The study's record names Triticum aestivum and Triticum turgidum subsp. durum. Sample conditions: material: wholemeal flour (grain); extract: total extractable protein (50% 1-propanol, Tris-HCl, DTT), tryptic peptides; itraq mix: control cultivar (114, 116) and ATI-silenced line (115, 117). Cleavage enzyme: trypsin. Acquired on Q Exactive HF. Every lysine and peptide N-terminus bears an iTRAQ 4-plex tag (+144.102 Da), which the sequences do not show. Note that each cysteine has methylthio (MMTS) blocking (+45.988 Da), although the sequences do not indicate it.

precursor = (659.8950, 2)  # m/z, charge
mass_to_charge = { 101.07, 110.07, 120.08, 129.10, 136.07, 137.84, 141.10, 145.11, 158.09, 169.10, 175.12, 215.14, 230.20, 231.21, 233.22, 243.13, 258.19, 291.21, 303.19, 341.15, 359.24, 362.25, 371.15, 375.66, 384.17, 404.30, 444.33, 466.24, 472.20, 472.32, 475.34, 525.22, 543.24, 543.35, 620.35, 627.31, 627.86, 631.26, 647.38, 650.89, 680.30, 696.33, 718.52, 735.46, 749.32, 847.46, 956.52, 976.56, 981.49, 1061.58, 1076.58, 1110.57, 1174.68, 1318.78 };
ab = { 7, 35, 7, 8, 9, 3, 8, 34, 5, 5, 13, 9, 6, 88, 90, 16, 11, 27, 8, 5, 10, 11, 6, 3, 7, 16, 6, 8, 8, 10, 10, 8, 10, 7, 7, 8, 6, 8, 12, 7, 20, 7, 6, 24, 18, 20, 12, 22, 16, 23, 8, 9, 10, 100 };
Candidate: LTLAENELK
ID confidence: 99%
PTMs: only the fixed ones | Calculated monoisotopic mass: 1317.7748 Da | Precursor mass error: +0.5 ppm | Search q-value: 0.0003 | Measured neutral mass: 1317.775 Da
Fragment ions: 291.21 (y1); 404.30 (y2); 647.38 (y4); 847.46 (y6); 1061.58 (y8); 258.19 (b1); 359.24 (b2); 472.32 (b3); 543.35 (b4); 230.20 (a1); 444.33 (a3); 650.89 (p-H2O²⁺); 1318.78 (p); 145.11 (intact tag)